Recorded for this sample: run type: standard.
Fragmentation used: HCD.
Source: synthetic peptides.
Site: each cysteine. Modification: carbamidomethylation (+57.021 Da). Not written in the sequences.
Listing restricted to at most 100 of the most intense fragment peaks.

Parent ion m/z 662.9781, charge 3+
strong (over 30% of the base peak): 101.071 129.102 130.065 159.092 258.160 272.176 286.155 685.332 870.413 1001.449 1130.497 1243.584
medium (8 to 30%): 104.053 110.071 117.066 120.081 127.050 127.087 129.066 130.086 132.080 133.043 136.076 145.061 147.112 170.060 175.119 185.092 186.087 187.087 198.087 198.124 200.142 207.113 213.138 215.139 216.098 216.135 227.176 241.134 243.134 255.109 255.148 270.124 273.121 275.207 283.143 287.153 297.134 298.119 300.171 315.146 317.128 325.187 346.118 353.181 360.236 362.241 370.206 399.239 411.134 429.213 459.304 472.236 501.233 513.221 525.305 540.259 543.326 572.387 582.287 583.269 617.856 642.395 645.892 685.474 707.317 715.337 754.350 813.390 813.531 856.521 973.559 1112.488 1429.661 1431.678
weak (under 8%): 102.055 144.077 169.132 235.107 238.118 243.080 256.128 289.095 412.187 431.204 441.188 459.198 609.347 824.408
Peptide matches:
* GSQWVWLEMGQCYSKK (99%)
Modified residues: only the fixed ones | Chemical formula: C89H131N23O25S2 | Calculated mass: 1985.9128 Da | Bonds covered: 14 of 15 | Measured neutral mass: 1985.912 Da
Ions assigned: 147.112 = y1+ | 275.207 = y2+ | 362.241 = y3+ | 525.305 = y4+ | 685.332 = y5+ | 813.390 = y6+ | 870.413 = y7+ | 1001.449 = y8+ | 501.233 = y8++ | 1130.497 = y9+ | 1243.584 = y10+ | 1429.661 = y11+ | 715.337 = y11++ | 145.061 = b2+ | 273.121 = b3+ | 459.198 = b4+ | 129.102 = y1-H2O+ | 130.086 = y1-NH3+ | 1112.488 = y9-H2O+ | 127.050 = b2-H2O+ | 255.109 = b3-H2O+ | 441.188 = b4-H2O+ | 540.259 = b5-H2O+ | 117.066 = a2+ | 431.204 = a4+ | 317.128 = internal-MGQ | 346.118 = internal-GQC | 399.239 = internal-VWL | 411.134 = internal-CYS | 429.213 = internal-WLE | 472.236 = internal-WVW | 101.071 = imm. Q | 102.055 = imm. E | 104.053 = imm. M | 133.043 = imm. C(cam) | 136.076 = imm. Y | 159.092 = imm. W